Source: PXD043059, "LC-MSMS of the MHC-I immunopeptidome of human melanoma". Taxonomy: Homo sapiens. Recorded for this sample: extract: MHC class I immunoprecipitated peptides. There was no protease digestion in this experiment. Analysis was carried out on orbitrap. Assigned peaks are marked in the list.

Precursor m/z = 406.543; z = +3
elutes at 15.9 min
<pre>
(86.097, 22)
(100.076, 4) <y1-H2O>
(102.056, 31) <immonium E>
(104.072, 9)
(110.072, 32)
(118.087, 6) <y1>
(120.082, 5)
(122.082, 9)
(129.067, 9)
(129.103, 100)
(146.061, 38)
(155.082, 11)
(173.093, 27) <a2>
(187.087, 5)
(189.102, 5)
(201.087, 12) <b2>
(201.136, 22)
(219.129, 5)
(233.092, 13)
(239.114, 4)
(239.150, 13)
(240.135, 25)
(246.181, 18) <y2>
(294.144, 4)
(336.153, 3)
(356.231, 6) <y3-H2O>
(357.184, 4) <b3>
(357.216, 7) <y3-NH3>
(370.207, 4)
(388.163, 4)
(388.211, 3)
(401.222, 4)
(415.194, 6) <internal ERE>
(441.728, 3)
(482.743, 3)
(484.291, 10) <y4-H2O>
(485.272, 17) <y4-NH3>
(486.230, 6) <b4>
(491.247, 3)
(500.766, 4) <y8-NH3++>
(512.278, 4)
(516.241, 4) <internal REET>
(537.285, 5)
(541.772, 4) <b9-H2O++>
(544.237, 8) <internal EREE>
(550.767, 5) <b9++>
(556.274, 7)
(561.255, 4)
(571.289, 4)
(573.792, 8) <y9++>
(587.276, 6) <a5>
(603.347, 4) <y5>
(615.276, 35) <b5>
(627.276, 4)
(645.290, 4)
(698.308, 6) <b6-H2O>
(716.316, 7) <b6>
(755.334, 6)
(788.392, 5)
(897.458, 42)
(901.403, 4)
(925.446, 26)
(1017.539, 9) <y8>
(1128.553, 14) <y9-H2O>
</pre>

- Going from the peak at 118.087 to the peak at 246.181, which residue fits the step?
  The gap equals 128.094 and corresponds to lysine (K), which has a residue mass of 128.095.

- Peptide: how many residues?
  Residues: 10.

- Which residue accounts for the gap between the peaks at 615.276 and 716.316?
  They sit 101.040 apart, and that matches threonine (T) (residue mass 101.048).

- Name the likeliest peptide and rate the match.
  AEREETQQKV - very strong, 99%

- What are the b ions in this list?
  b2, b3, b4, b5, b6 and b9.